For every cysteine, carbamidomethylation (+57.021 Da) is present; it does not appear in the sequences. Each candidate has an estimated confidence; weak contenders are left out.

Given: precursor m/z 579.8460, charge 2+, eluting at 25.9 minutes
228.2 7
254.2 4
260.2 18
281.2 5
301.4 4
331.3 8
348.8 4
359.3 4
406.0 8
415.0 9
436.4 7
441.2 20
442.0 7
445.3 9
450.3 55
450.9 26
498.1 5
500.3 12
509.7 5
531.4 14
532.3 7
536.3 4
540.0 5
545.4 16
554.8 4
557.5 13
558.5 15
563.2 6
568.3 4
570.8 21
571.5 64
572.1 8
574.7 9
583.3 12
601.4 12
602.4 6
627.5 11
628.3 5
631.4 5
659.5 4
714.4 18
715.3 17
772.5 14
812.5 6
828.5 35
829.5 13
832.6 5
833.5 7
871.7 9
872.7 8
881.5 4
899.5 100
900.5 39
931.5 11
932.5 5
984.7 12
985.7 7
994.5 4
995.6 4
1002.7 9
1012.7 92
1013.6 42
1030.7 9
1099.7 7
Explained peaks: 260.2 y2; 331.3 y3; 359.3 a3; 415.0 b7++; 445.3 y4; 450.3 b8++; 500.3 b4; 558.5 y5; 570.8 prec-H2O++; 583.3 b5-H2O; 601.4 b5; 602.4 b5 isotope; 659.5 y6; 714.4 b6; 772.5 y7; 828.5 b7; 829.5 b7 isotope; 881.5 b8-H2O; 899.5 b8; 900.5 b8 isotope; 994.5 b9-H2O; 995.6 b9-NH3; 1002.7 y9; 1012.7 b9; 1013.6 b9 isotope
Peptide: RTELTLNALK 0.99
Formula: C50H91N15O16
Mass error: +0.5 ppm
Matched intensity: 60%
Backbone bonds with an ion: 8 of 9
Stretches of unproven order: T2-E3

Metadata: In terms of species, the sample is from Eubacterium limosum. Peptides were generated by digestion with trypsin. The mass spectrometer was Orbitrap Fusion. The fragment scans are low resolution (about ±0.5 m/z).